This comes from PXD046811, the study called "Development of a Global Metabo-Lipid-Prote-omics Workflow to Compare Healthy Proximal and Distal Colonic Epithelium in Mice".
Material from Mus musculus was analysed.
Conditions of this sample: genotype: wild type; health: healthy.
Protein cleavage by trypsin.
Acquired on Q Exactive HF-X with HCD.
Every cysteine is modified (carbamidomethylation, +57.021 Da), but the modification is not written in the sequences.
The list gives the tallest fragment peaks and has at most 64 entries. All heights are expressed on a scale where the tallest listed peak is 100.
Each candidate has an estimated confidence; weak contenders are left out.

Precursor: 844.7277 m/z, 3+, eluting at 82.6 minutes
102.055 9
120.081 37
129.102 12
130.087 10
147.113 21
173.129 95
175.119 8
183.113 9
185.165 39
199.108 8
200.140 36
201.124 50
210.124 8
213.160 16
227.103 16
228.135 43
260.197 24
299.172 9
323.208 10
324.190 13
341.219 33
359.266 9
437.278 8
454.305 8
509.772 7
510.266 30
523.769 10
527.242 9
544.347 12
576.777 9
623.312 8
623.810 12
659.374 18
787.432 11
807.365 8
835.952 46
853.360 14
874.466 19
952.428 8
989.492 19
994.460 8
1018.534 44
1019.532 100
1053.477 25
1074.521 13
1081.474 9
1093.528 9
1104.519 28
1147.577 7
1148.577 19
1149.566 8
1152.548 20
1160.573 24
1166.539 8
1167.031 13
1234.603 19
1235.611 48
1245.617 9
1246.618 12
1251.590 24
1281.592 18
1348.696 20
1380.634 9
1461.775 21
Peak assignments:
147.113  y1
260.197  y2
359.266  y3
544.347  y5
659.374  y6
787.432  y7
874.466  y8
989.492  y9
1104.519  y10
1251.590  y11
1380.634  y12
1166.539  y21++
201.124  b2
1053.477  b10
527.242  b10++
1152.548  b11
576.777  b11++
1281.592  b12
129.102  y1-H2O
130.087  y1-NH3
183.113  b2-H2O
510.266  b5-H2O
173.129  a2
185.165  int IV-CO
213.160  int IV
102.055  imm(E)
120.081  imm(F)
1167.031  y21++ 13C
Candidate: SIVNNGHSFN(-17.03)VEFDDSQDNAVLK - 25%; SIVN(-17.03)NGHSFNVEFDDSQDNAVLK - 25%; SIVNN(-17.03)GHSFNVEFDDSQDNAVLK - 20%; something else - 30%
Positional isomers that this scan does not fully resolve.